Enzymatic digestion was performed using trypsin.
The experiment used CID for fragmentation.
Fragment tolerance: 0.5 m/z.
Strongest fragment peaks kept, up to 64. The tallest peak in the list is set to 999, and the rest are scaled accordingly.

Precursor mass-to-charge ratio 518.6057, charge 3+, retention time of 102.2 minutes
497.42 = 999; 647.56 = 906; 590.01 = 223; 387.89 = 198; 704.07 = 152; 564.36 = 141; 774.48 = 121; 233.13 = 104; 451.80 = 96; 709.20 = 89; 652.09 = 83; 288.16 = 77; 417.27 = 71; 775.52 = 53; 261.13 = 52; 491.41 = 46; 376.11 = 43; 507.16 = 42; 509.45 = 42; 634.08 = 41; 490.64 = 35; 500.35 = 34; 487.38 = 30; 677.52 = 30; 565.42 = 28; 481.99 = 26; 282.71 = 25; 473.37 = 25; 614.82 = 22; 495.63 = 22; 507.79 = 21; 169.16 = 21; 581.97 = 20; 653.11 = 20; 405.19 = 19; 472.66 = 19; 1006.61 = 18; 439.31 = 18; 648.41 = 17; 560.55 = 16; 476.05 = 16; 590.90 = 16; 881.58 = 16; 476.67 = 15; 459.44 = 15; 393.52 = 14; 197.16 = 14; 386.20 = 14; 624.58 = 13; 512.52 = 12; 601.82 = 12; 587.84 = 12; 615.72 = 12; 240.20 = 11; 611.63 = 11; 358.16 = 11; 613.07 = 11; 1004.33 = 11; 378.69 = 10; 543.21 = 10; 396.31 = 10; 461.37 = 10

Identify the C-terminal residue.
That is arginine (R).

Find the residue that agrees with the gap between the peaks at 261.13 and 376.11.
The observed gap, 114.98, agrees with the residue mass of aspartate (D), 115.03.

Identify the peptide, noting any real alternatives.
M[Oxidation]LDFEKPLFEIR
Confidence: near certain

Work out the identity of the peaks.
233.13: a2 | 261.13: b2 | 282.71: y4^2+ | 288.16: y2 | 376.11: b3 | 387.89: y6^2+ | 417.27: y3 | 451.80: y7^2+ | 564.36: y4 | 565.42: y4 13C | 590.01: y9^2+ | 647.56: y10^2+ | 652.09: b5 | 653.11: b5 13C | 677.52: y5 | 704.07: y11^2+ | 774.48: y6 | 775.52: y6 13C

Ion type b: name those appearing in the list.
b2, b3 and b5.

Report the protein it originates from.
Acetyl-coenzyme A carboxylase carboxyl transferase subunit alpha (accA, A6QHN4), residues 1 to 12.